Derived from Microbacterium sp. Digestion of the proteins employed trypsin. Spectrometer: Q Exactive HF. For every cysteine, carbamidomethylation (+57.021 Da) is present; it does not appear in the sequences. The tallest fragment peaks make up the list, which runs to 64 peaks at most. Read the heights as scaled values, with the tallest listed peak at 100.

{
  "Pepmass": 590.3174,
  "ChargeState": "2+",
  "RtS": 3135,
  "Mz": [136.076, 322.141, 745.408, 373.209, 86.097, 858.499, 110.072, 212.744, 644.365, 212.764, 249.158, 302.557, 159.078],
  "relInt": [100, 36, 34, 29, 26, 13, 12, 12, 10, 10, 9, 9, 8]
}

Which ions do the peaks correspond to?
136.08 (immonium Y), 322.14 (b3), 745.41 (y7), 373.21 (y3), 86.10 (immonium L/I), 858.50 (y8), 644.37 (y6), 159.08 (b2)

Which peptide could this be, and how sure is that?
{"TGYITGITPEK": 0.99}

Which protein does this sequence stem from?
Glutamate synthase (MLI01_18760, A0A4Y4B5C8, Microbacterium maritypicum), residues 705 to 715 (other genes whose proteins hold it: 1).

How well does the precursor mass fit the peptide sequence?
Theory gives m/z 590.3164; the error is then +1.6 ppm.

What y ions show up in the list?
y3, y6, y7 and y8.